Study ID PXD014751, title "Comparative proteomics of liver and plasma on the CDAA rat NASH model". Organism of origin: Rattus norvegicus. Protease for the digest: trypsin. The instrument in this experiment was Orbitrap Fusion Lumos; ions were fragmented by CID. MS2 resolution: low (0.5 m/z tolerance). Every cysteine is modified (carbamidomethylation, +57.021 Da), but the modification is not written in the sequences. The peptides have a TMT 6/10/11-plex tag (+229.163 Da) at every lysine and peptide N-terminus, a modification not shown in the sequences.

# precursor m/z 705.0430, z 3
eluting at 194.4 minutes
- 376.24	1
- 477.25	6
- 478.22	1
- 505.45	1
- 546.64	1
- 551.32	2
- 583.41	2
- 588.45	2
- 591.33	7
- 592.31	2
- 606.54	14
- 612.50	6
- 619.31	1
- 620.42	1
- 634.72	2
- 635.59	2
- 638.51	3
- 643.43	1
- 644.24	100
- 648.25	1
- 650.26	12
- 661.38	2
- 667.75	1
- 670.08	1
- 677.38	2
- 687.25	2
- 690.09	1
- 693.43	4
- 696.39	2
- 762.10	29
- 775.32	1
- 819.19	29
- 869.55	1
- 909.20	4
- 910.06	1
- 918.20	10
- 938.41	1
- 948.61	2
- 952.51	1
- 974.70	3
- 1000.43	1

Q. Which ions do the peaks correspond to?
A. {"477.25": "y4", "478.22": "y4 M+1", "583.41": "b8++", "591.33": "y5", "592.31": "y5 M+1", "762.10": "b9++", "819.19": "b10++", "909.20": "b12-H2O++", "918.20": "b12++", "974.70": "b13++"}

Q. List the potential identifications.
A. {"DSEDVYNLKNPTLF": "almost certain"}

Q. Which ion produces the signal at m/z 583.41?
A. m/z 583.41 represents b8++, namely the first 8 residues (DSEDVYNL), charge 2+.